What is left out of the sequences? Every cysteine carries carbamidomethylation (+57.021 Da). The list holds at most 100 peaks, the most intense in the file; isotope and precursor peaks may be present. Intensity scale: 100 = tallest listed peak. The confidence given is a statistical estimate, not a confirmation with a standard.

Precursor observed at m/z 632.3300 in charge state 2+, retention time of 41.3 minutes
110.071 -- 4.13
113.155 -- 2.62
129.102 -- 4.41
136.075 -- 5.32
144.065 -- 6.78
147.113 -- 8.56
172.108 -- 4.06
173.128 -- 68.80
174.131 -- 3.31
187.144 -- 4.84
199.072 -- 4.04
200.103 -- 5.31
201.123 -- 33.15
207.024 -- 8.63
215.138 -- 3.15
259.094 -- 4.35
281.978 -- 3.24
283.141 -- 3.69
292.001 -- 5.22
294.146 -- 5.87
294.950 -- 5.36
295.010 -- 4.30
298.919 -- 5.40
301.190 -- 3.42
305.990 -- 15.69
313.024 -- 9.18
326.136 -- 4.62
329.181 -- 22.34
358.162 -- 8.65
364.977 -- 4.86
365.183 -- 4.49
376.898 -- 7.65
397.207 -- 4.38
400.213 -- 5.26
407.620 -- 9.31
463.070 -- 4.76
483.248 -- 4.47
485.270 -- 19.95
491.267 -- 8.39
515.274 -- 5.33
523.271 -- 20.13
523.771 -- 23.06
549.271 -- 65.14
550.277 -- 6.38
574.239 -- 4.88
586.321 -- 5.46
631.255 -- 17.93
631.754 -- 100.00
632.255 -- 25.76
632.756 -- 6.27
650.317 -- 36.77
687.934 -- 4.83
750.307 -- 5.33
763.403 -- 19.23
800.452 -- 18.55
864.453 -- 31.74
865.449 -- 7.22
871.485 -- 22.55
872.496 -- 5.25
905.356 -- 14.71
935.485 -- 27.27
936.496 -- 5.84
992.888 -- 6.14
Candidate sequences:
- SIQATLTPSAM(ox)K	90%
Modifications: oxidation on M11
Chemical formula: C53H94N14O19S
Theoretical neutral mass: 1262.6540 Da
Explained intensity: 60%
Bond coverage: 9 of 11
Species: Homo sapiens
Stretches of unproven order: S1-I2, P8-S9
Annotated peaks: a2 = 173.128 | y5 = 549.271 | y6 = 650.317 | b2 = 201.123 | y8 = 864.453 | y9 = 935.485 | y10-17^2+ = 523.771 | y9-64 = 871.485 | b3 = 329.181 | y10-18^2+ = 523.271 | y5-64 = 485.270 | y7 = 763.403 | y8-64 = 800.452 | y1 = 147.113 | y8 iso1 = 865.449 | y5 iso1 = 550.277 | y2 = 294.146 | y9 iso1 = 936.496 | y6-64 = 586.321 | internal QA = 200.103 | b4 = 400.213 | y9-64 iso1 = 872.496 | internal TL-28 = 187.144 | y3 = 365.183 | b5-18 = 483.248 | y1-18 = 129.102 | internal QA-28 = 172.108 | a3 = 301.190 | a2 iso1 = 174.131 | internal TL = 215.138

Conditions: The analysed material came from Homo sapiens. Protein digestion was performed with trypsin. Note that fragmentation was by HCD.